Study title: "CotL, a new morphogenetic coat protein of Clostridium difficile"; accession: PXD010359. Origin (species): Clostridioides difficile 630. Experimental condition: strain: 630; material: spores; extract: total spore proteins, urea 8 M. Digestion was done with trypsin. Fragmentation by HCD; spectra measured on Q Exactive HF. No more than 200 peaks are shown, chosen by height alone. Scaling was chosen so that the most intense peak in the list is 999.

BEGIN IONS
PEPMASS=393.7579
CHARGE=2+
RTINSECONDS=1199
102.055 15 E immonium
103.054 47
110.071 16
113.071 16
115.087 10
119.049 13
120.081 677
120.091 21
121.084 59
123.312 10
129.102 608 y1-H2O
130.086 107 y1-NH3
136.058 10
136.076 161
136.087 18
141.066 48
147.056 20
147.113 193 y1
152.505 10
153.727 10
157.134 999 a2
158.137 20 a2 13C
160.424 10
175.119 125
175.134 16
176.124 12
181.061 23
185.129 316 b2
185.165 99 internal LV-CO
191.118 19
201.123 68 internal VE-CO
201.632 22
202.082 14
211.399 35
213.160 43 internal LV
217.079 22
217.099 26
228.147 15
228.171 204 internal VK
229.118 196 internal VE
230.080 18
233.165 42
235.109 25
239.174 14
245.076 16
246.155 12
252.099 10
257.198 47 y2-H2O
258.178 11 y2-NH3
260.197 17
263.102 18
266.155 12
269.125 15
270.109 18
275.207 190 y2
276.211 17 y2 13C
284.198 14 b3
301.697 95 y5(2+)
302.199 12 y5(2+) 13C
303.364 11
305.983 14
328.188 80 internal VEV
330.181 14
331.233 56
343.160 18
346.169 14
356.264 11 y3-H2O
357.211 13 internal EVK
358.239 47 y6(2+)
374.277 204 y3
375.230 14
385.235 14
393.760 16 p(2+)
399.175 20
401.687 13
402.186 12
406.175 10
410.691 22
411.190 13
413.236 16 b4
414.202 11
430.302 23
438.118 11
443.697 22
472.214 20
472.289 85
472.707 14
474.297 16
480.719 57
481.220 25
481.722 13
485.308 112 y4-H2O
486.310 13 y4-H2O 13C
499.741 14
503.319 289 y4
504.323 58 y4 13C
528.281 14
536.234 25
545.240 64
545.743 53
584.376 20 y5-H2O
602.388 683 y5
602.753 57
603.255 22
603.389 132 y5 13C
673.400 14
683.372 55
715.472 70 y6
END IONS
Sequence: ALVEVKK
Match confidence: 0.99
Chemical formula: C36H67N9O10 | Calculated monoisotopic mass: 785.5011 Da | Precursor error: +0.2 ppm | Explained intensity: 66% | Order not shown by the fragments: none